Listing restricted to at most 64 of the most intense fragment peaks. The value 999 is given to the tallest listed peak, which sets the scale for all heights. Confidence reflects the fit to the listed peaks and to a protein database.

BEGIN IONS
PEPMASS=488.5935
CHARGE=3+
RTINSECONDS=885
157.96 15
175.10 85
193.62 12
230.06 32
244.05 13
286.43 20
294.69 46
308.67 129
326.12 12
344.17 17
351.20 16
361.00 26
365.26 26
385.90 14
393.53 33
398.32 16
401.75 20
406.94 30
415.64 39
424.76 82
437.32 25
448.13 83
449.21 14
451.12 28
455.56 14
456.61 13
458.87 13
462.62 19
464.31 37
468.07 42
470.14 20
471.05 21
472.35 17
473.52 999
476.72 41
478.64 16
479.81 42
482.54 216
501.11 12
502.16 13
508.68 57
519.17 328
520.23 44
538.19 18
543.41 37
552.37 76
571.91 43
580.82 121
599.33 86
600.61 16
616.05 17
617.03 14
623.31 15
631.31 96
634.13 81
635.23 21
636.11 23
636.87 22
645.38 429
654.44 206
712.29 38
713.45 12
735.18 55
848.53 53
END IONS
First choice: (+229.16)-RTELTDASGER
Reliability: 0.99
Competing matches: none
Modified residues: a TMT 6/10/11-plex tag on the N-terminus | Formula: C56[13C]4H103N18[15N]O23 | Theoretical neutral mass: 1462.7579 Da | Matched intensity: 72% | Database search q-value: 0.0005 | Species: Mus musculus | Neutral mass: 1462.759 Da
Fragment matches:
y1 175.10
y3 361.00
y4 448.13
y5 519.17
y6 634.13
y7 735.18
y8 848.53
y8(2+) 424.76
b4(2+) 365.26
b6(2+) 473.52
b7(2+) 508.68
b8(2+) 552.37
b9(2+) 580.82
b10(2+) 645.38
b2-NH3 470.14
b3-NH3 599.33
b4-NH3 712.29
b3(2+) or y6-H2O(2+) 308.67
parent-H2O(3+) 482.54
y4 iso1 449.21
y5 iso1 520.23
y6 iso1 635.23
b4-NH3 iso1 713.45

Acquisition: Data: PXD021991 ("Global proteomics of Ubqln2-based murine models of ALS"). The study covers Homo sapiens and Mus musculus. The sample: material: hippocampus; tmt channels: Ubqln2 knockout and wild type littermates mixed; method: TMT10-plex SPS-MS3, Orbitrap Fusion; fraction: 6. The protease used was trypsin. Fragmented by CID. Fragment m/z values are accurate only to about 0.5.